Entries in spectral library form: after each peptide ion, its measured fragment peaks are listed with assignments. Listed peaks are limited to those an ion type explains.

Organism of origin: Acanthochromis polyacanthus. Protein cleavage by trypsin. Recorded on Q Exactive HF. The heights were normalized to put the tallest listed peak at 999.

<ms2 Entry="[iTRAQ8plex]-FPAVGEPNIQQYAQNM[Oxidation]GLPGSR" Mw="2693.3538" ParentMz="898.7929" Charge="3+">
<mz_array>101.071 102.055 136.076 160.087 175.119 244.138 262.152 268.165 305.210 325.187 399.199 416.225 424.284 452.277 586.335 620.370 669.367 719.436 776.457 783.415 847.412 905.501 911.466 982.501 1046.504 1116.599 1209.578 1273.620 1274.616 1357.747</mz_array>
<intensity_array>88 73 199 126 375 39 42 40 222 99 77 999 103 642 91 98 44 138 63 45 54 268 58 73 55 112 37 42 42 58</intensity_array>
<assignment>"immonium Q" "immonium E" "immonium Y" "y(3)²⁺" "y(1)" "y(2)-H2O" "y(2)" "internal PAV" "whole tag" "internal PNI" "y(4)-NH3" "y(4)" "a(1)" "b(1)" "y(6)" "b(3)" "y(7)-CH4SO" "b(4)" "b(5)" "y(8)-CH4SO" "y(8)" "b(6)" "y(9)-CH4SO" "y(10)-CH4SO" "y(10)" "b(8)" "y(11)" "y(12)-CH4SO" "y(12)-CH4SO iso1" "b(10)"</assignment>
</ms2>
How sure: very strong

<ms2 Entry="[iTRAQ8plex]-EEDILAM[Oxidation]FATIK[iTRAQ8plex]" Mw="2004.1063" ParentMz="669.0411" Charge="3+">
<mz_array>102.055 104.053 305.210 434.251 451.314 563.296 564.399 665.445 678.320 718.469 736.487 763.412 791.404 883.550 904.492 1094.569 1104.554 1122.559</mz_array>
<intensity_array>72 349 223 72 999 32 212 229 414 21 118 18 320 67 174 20 95 84</intensity_array>
<assignment>"immonium E" "immonium M" "whole tag" "b(1)" "y(1)" "b(2)" "y(2)" "y(3)" "b(3)" "y(4)-H2O" "y(4)" "a(4)" "b(4)" "y(5)" "b(5)" "a(7)" "b(7)-H2O" "b(7)"</assignment>
</ms2>
How sure: very strong

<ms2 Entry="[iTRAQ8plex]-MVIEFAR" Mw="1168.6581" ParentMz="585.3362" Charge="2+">
<mz_array>102.056 104.053 112.087 158.093 175.119 229.129 246.155 305.211 376.198 393.223 408.256 436.251 522.267 535.320 635.351 648.402 734.422 777.447</mz_array>
<intensity_array>70 74 152 194 999 134 58 303 135 338 48 380 52 254 201 147 284 168</intensity_array>
<assignment>"immonium E" "immonium M" "immonium R-NH3" "y(1)-NH3" "y(1)" "y(2)-NH3" "y(2)" "whole tag" "y(3)-NH3" "y(3)" "a(1)" "b(1)" "y(4)" "b(2)" "y(5)" "b(3)" "y(6)" "b(4)"</assignment>
</ms2>
How sure: very strong